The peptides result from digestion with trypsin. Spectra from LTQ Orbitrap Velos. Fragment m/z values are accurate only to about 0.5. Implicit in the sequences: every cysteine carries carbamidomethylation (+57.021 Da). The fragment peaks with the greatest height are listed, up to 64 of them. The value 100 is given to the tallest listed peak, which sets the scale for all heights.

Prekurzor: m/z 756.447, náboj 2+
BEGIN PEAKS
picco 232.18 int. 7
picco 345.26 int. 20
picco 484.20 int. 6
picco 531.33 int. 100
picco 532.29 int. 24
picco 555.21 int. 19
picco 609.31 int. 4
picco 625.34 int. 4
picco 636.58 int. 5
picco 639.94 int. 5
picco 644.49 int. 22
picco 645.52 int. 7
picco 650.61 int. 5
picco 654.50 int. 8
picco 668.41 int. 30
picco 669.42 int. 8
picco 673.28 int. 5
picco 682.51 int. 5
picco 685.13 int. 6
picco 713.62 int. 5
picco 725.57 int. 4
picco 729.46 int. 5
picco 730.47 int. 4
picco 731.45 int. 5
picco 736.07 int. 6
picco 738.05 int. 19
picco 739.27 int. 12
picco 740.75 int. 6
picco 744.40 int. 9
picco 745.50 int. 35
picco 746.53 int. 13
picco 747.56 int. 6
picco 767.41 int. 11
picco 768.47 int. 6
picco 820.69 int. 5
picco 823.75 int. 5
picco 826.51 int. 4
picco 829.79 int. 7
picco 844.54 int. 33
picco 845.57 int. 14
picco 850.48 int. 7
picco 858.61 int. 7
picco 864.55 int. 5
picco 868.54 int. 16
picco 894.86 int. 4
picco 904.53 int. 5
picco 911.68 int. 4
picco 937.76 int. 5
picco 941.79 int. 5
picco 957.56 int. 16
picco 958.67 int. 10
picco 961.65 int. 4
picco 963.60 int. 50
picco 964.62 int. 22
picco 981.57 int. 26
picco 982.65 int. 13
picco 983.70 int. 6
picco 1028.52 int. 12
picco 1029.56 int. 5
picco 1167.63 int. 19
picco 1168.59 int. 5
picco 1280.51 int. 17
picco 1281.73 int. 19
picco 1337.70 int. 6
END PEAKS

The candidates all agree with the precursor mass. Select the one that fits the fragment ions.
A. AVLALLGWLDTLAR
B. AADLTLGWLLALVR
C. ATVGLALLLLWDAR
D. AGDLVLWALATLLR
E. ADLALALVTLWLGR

Answer: E
b and y ions with a match: 2 for A, 3 for B, 2 for C, 2 for D and 17 for E.

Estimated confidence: confident
Explained peaks: {"y2": 232.18, "y3": 345.26, "b5": 484.20, "y4": 531.33, "y4 iso1": 532.29, "b6": 555.21, "y5": 644.49, "y5 iso1": 645.52, "y12-H2O²⁺": 654.50, "b7": 668.41, "b7 iso1": 669.42, "y6": 745.50, "y6 iso1": 746.53, "b8": 767.41, "b8 iso1": 768.47, "y7-H2O": 826.51, "y7": 844.54, "y7 iso1": 845.57, "b9-H2O": 850.48, "b9": 868.54, "y8": 957.56, "y8 iso1": 958.67, "b10-H2O": 963.60, "b10-H2O iso1": 964.62, "b10": 981.57, "b10 iso1": 982.65, "y9": 1028.52, "y9 iso1": 1029.56, "b11": 1167.63, "b11 iso1": 1168.59, "b13": 1337.70}